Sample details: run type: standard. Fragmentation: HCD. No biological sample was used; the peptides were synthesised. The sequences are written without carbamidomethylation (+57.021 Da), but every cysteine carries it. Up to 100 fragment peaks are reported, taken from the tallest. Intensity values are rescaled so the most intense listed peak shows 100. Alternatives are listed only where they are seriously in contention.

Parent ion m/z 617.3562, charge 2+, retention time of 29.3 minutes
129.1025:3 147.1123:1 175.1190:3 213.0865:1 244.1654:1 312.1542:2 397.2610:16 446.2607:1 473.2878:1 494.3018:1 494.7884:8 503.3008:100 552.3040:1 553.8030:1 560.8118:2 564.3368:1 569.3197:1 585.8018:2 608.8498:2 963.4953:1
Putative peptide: IDPDVIHRLR
Confidence: fairly confident, 90%
Modifications: none
Chemical formula: C54H92N18O15
Theoretical neutral mass: 1232.6990 Da
Error: -0.9 ppm
Explained intensity: 92%
Neutral mass: 1232.698 Da
Order not fixed by the main ion series: P3-D4, V5-L9
Peak assignments: 175.12 y1+ | 213.09 internal-DP | 312.15 internal-PDV | 397.26 y6++ | 446.26 y7-NH3++ | 494.30 y8-H2O++ | 494.79 y8-NH3++ | 503.30 y8++ | 552.30 y9-NH3++ | 560.81 y9++ | 564.34 y4-NH3+ | 608.85 precursor-NH3++